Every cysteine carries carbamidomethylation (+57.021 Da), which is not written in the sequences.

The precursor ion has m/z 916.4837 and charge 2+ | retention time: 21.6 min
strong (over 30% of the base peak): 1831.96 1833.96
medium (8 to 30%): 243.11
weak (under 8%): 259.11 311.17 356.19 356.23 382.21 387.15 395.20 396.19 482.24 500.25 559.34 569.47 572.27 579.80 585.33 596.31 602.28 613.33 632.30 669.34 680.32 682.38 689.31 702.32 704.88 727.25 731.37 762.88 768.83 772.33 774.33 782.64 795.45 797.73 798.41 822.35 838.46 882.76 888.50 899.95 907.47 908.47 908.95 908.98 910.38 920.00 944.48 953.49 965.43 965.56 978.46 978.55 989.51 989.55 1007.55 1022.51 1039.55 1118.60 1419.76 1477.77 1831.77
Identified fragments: {"559.34": "y5", "888.50": "y8 +LDT", "989.55": "y9 +T", "1118.60": "y10 +E", "1419.76": "y13 +SLT", "795.45": "y15++ +IG", "243.11": "b2 +NQ", "356.19": "b3 +I", "500.25": "b5 +GS", "613.33": "b6 +L", "944.48": "b9 +TET", "395.20": "b4-H2O", "396.19": "b4-NH3", "482.24": "b5-H2O", "596.31": "b6-NH3", "1039.55": "b10-H2O", "907.47": "prec-H2O++"}
Peptide call: NQIGSLTETLDTVELAK [firm, 99%]
Precursor error: -2.5 ppm
Backbone bonds with an ion: 9 of 16
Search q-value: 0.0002
Measured neutral mass: 1830.953 Da
Termini: one end was not made by the enzyme
Order not fixed by the main ion series: N1-Q2, L10-T12, V13-K17

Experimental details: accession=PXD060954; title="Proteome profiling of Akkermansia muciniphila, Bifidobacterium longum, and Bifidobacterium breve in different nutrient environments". The material is from Akkermansia muciniphila ATCC BAA-835. The sample: strain: ATCC BAA-835; treatment: monoculture; medium: BHI base medium; material: cell pellet; time: 24 h. The proteins had been digested by trypsin. For these measurements the instrument was timsTOF Pro.